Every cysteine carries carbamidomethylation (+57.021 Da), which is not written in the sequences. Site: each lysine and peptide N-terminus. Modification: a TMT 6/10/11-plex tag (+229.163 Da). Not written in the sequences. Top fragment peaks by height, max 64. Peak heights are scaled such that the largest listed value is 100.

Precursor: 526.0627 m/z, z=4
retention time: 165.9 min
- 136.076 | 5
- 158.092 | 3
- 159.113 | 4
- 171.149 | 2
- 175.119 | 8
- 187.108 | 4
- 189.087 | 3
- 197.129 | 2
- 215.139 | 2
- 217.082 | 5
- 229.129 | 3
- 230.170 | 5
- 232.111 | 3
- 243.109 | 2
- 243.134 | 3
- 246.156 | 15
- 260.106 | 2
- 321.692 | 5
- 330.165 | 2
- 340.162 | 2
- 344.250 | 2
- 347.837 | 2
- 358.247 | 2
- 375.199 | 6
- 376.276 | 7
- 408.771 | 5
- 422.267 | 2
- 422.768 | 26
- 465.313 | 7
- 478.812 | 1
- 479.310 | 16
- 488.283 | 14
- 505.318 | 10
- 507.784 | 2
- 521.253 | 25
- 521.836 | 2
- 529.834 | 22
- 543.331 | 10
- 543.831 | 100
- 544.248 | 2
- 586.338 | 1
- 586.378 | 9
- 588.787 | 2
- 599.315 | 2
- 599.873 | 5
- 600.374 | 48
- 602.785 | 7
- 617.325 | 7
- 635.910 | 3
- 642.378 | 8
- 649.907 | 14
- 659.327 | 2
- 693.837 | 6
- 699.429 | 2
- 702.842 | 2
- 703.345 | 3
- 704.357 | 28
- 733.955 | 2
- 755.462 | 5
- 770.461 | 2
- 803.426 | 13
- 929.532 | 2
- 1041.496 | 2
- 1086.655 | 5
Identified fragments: y1-NH3 (158.092), int. VS-CO (159.113), y1 (175.119), int. VS (187.108), int. SE-CO (189.087), int. EL-CO (215.139), int. SE (217.082), y2-NH3 (229.129), intact tag (230.170), int. EL (243.134), y2 (246.156), int. SEL (330.165), b2^2 (358.247), y3 (375.199), b3^2 (422.768), b4^2 (479.310), y4 (488.283), b5^2 (543.831), y5-H2O (599.315), b6^2 (600.374), y5 (617.325), b7^2 (649.907), y6 (704.357), b9-H2O^2 (733.955), y7 (803.426), b5 (1086.655)
Best candidate: KQELELVVSELEAR - 0.99
Chemical formula: C87[13C]8H163N21[15N]2O29
Theoretical neutral mass: 2100.2196 Da
Precursor mass error: +1.0 ppm
Intensity explained: 65%
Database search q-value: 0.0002
Protein match: Myosin-14 (MYH14, Q7Z406)
Protein positions: 934-947
Order not shown by the fragments: K1-Q2

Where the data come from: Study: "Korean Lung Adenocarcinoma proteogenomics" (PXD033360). The analysed material came from Homo sapiens. The sample: material: lung tissue; clinical group: never-smoker lung adenocarcinoma without EGFR or ALK alteration; extract: tryptic peptides, high-pH reversed-phase fraction, global proteome; fraction: 16. The protease used was trypsin. Tandem mass spectra were obtained on Q Exactive by means of HCD fragmentation.